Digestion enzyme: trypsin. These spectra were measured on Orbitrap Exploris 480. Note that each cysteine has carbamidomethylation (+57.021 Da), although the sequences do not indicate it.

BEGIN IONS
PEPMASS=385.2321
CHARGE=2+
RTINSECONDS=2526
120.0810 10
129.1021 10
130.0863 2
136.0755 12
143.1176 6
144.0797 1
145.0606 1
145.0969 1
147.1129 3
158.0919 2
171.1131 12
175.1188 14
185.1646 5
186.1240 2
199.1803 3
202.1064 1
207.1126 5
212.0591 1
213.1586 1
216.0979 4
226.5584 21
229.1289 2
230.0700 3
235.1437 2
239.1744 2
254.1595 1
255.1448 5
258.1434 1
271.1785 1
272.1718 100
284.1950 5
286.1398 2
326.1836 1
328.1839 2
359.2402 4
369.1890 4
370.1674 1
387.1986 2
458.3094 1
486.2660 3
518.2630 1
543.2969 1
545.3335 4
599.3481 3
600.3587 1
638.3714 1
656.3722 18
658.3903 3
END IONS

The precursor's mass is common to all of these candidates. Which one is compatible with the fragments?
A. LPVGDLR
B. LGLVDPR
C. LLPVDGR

The answer is B.

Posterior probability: 99%
Matched peaks: 175.1188 y1, 272.1718 y2, 387.1986 y3, 486.2660 y4, 599.3481 y5, 656.3722 y6, 171.1131 b2, 284.1950 b3, 158.0919 y1-NH3, 254.1595 y2-H2O, 255.1448 y2-NH3, 369.1890 y3-H2O, 143.1176 a2, 185.1646 internal LV-CO, 213.1586 internal LV, 328.1839 internal LVD